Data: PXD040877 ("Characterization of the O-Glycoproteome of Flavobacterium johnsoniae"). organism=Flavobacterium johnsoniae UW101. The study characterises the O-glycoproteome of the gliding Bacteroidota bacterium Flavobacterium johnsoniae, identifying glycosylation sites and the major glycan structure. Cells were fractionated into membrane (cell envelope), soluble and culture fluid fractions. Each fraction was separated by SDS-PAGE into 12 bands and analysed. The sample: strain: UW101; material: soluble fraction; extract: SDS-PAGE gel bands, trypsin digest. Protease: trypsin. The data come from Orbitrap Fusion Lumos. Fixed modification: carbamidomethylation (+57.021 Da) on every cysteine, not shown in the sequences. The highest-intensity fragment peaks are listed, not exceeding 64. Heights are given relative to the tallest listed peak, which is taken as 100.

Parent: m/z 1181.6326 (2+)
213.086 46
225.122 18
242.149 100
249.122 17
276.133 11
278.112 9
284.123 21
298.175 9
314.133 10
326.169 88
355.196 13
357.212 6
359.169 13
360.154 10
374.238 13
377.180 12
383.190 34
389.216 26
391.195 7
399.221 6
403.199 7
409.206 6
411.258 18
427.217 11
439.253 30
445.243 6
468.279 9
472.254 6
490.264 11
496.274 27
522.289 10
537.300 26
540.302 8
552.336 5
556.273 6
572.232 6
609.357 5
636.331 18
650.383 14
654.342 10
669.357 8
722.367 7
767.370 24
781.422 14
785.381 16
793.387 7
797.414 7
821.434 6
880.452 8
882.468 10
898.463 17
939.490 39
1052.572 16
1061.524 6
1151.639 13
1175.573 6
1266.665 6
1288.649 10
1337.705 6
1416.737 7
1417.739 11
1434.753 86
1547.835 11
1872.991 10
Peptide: IQFTPDLLPADVIGTMIYNIK - 0.99
Molecular formula: C110H176N24O31S | Theoretical neutral mass: 2361.2654 Da | Backbone bonds with an ion: 15 of 20 | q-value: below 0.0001 | Protein match: ATPase associated with various cellular activities, AAA_3 (Fjoh_0715, A5FM23) | Protein positions: 83-103 | Measured neutral mass: 2361.251 Da | Residues whose order the peaks leave open: I1-Q2, P5-L7, N19-K21
Fragment assignments: {"int PD": 213.086, "b2-NH3": 225.122, "b2": 242.149, "int FT": 249.122, "int QF": 276.133, "int YN": 278.112, "int PAD": 284.123, "int TPD": 314.133, "int PDL": 326.169, "y3-NH3": 357.212, "int QFT-H2O": 359.169, "y3": 374.238, "int QFT": 377.180, "int PADV": 383.190, "b3": 389.216, "int IYN": 391.195, "int ADVI": 399.221, "int IGTM": 403.199, "int TPDL": 427.217, "int PDLL": 439.253, "b4-H2O": 472.254, "b4": 490.264, "int PADVI": 496.274, "y4": 537.300, "y5": 650.383, "y12++": 669.357, "y6": 781.422, "b7-H2O": 797.414, "y7": 882.468, "y8": 939.490, "y9": 1052.572, "y10": 1151.639, "y11": 1266.665, "y12": 1337.705, "y13-H2O": 1416.737, "y13-NH3": 1417.739, "y13": 1434.753, "y14": 1547.835, "y17": 1872.991}